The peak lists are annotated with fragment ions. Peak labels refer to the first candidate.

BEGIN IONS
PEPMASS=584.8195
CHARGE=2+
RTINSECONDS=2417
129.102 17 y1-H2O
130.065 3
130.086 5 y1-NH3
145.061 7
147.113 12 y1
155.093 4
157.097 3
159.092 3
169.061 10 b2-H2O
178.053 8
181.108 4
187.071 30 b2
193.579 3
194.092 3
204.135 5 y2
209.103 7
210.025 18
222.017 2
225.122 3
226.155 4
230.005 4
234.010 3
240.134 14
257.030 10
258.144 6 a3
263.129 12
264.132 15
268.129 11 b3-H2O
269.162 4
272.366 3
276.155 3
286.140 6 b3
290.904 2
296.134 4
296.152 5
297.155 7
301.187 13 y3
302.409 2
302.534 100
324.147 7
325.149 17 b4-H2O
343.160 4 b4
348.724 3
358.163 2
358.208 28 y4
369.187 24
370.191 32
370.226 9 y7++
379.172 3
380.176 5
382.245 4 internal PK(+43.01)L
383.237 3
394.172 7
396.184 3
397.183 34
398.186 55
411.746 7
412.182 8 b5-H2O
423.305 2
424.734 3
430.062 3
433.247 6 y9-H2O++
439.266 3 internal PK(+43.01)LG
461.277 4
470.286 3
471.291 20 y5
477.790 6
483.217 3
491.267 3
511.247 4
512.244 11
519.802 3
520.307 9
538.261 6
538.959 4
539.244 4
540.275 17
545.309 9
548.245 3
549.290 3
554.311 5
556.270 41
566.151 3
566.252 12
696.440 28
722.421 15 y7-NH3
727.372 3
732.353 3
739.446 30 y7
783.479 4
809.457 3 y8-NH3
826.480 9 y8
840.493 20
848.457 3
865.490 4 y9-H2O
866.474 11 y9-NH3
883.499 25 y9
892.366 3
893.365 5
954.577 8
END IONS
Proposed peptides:
  EGVGSPK(+43.01)LGPGK | 90%
Formula: C50H85N15O17; Calculated mass: 1167.6248 Da; Bond coverage: 9 of 11; Measured neutral mass: 1167.624 Da; Order taken from the database: E1-G2, P6-K7

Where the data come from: Proteolytic enzyme: trypsin. Acquired on Orbitrap Exploris 480 with HCD.